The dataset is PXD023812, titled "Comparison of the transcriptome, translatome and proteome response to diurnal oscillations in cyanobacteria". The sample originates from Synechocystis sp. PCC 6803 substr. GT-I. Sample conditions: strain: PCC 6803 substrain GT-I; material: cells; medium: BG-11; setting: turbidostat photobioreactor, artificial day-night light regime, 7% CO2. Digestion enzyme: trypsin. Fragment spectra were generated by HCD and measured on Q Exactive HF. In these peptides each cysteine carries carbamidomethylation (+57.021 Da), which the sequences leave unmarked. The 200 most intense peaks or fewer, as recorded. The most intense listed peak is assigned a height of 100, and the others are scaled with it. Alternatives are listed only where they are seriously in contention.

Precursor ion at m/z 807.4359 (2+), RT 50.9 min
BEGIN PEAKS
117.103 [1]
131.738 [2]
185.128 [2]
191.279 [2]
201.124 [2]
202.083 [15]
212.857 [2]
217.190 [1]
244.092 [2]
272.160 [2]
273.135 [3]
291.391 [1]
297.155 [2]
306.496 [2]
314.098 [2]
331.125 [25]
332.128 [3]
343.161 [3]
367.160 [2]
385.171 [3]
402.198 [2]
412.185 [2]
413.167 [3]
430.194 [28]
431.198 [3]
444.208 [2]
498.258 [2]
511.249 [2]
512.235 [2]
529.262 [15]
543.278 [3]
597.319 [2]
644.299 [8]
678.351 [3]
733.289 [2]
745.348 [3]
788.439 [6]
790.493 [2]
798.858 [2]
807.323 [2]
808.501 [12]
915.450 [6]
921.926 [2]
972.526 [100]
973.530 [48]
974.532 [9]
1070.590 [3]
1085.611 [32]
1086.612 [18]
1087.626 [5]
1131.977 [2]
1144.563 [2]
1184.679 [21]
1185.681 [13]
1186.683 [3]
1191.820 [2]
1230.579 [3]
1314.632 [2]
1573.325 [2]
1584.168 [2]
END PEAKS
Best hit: SNEVVLPSPIFAGQR (very likely)
Modifications: none
Elemental formula: C72H116N20O22
Mass error: -0.0 ppm
Matched intensity: 79%
Protein: Slr0217 protein (slr0217, Q55686)
Protein's organism: Synechocystis sp.
Order taken from the database: S1-N2, P7-S8, P9-R15
Annotated peaks: y9+ (972.526); y9+ isotope (973.530); y10+ (1085.611); b4+ (430.194); b3+ (331.125); y11+ (1184.679); y10+ isotope (1086.612); b2+ (202.083); b5+ (529.262); y11+ isotope (1185.681); y9+ 2nd isotope (974.532); y7+ (788.439); b4+ isotope (431.198); y11+ 2nd isotope (1186.683); b3+ isotope (332.128); internal NEV (343.161); b4-NH3+ (413.167); internal NE (244.092); b5-H2O+ (511.249); b3-NH3+ (314.098); b4-H2O+ (412.185); b5-NH3+ (512.235); a4+ (402.198)